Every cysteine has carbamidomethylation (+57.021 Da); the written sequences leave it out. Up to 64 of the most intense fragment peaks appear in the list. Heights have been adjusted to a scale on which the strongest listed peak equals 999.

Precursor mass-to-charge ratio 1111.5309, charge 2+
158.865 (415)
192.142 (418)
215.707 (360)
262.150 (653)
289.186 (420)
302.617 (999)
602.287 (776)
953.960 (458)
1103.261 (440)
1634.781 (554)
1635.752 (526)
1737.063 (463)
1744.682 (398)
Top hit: SLDGSKPAYKEDETVPQDSR
Est. probability: 0.60
Runners-up: other 0.40
Precursor neutral mass: 2221.047 Da
Annotated peaks:
158.865 (415) n/a
192.142 (418) n/a
215.707 (360) n/a
262.150 (653) y2
289.186 (420) n/a
302.617 (999) n/a
602.287 (776) y5
953.960 (458) y17(2+)
1103.261 (440) n/a
1634.781 (554) y14
1635.752 (526) n/a
1737.063 (463) n/a
1744.682 (398) n/a

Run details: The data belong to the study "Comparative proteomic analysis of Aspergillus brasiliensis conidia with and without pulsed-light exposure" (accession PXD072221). The analysed material came from Aspergillus brasiliensis CBS 101740. Recorded for this sample: strain: CBS 101740; material: conidia; treatment: untreated control; dose: 0 J/cm2. Cleaved with trypsin. What were the spectra measured on? Q Exactive HF.